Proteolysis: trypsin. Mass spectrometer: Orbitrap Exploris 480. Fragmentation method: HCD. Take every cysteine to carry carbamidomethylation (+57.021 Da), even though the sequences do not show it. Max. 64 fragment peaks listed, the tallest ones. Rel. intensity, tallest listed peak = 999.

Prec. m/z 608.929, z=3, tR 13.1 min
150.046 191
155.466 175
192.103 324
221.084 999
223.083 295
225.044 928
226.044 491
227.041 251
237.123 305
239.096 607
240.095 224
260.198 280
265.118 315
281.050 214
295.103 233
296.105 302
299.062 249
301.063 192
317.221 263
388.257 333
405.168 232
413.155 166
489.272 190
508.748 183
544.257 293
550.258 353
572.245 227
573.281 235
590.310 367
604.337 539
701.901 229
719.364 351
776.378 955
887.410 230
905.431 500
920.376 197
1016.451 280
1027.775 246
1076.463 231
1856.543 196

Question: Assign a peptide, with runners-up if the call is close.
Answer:
- YTM[Oxidation]HQDQEGDTDAGLK	probable
- YTMH[Oxidation]QDQEGDTDAGLK	outside chance
The doubt is over which residue is modified.

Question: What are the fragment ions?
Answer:
260.198: y2 +LK
317.221: y3 +G
388.257: y4 +A
604.337: y6 +TD
719.364: y7 +D
776.378: y8 +G
905.431: y9 +E
265.118: b2 +YT
920.376: b7
887.410: y9-H2O
1016.451: y10-NH3
237.123: a2

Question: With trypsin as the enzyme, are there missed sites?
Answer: No.